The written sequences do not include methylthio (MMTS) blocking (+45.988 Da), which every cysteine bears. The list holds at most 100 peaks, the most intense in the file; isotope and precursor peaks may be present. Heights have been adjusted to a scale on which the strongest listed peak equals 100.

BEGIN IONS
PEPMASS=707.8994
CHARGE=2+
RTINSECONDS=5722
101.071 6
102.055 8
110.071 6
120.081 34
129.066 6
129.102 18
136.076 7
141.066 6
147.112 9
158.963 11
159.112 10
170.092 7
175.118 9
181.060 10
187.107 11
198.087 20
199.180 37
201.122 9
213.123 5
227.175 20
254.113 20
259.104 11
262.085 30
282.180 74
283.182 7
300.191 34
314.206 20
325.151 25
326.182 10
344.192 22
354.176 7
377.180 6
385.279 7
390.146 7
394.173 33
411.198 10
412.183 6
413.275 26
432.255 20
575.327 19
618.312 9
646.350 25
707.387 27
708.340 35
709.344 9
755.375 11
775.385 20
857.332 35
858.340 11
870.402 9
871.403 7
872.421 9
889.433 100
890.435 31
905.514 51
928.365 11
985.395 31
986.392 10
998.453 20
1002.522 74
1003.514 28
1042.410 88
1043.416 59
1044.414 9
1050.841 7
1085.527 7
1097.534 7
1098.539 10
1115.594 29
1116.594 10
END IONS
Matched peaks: 147.11 y1+ +K, 646.35 y6+, 775.39 y7+ +E, 889.43 y8+ +N, 1002.52 y9+ +I, 1115.59 y10+ +I, 187.11 b2+ +VS, 300.19 b3+ +I, 413.28 b4+ +I, 129.10 y1-H2O+, 282.18 b3-H2O+, 159.11 a2+, 385.28 a4+, 314.21 int. SII, 102.06 E immonium, 283.18 b3-H2O+ isotope, 890.44 y8+ isotope, 1116.59 y10+ isotope
Best candidate: VSIIINEGNNTLK
Reliability: 99%
Chemical formula: C61H107N17O21
Calculated mass: 1413.7827 Da
Intensity explained: 36%
Cleavages seen: 7 of 12
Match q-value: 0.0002
Source protein: Uncharacterized protein IRC8 (IRC8, P47046)
Organism: Saccharomyces cerevisiae

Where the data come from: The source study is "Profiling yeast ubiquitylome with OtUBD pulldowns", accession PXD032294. Sample origin: Saccharomyces cerevisiae. Sample details: material: whole cell lysate, affinity pulldown eluate; medium: YPD; time: mid-exponential phase. Digestion: trypsin. Acquisition was done on Q Exactive.